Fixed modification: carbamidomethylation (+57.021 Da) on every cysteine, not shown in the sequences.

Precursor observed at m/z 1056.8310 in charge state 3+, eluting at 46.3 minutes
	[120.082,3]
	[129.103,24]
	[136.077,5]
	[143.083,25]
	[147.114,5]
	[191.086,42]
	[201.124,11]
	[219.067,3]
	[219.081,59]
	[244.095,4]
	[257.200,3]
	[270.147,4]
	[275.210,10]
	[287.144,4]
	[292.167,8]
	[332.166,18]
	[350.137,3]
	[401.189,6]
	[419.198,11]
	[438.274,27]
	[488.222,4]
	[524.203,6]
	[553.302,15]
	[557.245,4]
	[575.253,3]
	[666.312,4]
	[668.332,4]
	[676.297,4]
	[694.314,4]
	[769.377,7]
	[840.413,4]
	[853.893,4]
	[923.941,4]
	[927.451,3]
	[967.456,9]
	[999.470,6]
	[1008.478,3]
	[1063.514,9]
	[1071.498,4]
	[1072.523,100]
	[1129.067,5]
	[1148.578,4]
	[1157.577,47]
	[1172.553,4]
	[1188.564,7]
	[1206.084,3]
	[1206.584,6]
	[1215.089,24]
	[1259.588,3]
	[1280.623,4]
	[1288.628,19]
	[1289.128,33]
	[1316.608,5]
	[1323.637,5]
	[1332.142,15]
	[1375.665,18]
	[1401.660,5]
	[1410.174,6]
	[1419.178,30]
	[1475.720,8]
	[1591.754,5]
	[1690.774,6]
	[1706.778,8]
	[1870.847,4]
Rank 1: SMISSSFN[Deamidated]GLPLSRPNYGSTGSSATDDYKK 99%
Modified residues: deamidation on N8
Molecular formula: C135H210N36O50S
Cleavages seen: 24 of 29
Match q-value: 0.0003
Order taken from the database: S1-M2, P11-L12, P15-Y17, G21-S22
Peak identities:
  120.082 F immonium
  129.103 y1-18
  136.077 Y immonium
  147.114 y1
  191.086 a2
  201.124 int(IS)
  219.081 b2
  257.200 y2-18
  275.210 y2
  292.167 int(YK)
  332.166 b3
  350.137 int(SFN[Deamidated])
  401.189 b4-18
  419.198 b4
  438.274 y3
  488.222 b5-18
  553.302 y4
  575.253 b6-18
  668.332 y5
  769.377 y6
  840.413 y7
  923.941 y17^2
  927.451 y8
  967.456 y18^2
  1063.514 y20-18^2
  1071.498 y10
  1072.523 y20^2
  1129.067 y21^2
  1148.578 y22-18^2
  1157.577 y22^2
  1172.553 y11
  1206.084 y23-18^2
  1206.584 y23-17^2
  1215.089 y23^2
  1259.588 y12
  1288.628 y24^2
  1289.128 y24^2 13C
  1316.608 y13
  1323.637 y25-17^2
  1332.142 y25^2
  1375.665 y26^2
  1410.174 y27-18^2
  1419.178 y27^2
  1475.720 y28^2
  1690.774 y16

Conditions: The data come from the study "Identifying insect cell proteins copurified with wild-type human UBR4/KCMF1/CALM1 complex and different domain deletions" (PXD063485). Sample organism: Trichoplusia ni. Experimental condition: strain: High Five cells; material: purified recombinant human UBR4/KCMF1/CALM1 complex with copurified insect proteins; extract: HisTrap affinity and size-exclusion purification. The peptides come from proteins digested with trypsin. Instrument and fragmentation method: Orbitrap Exploris 480, HCD.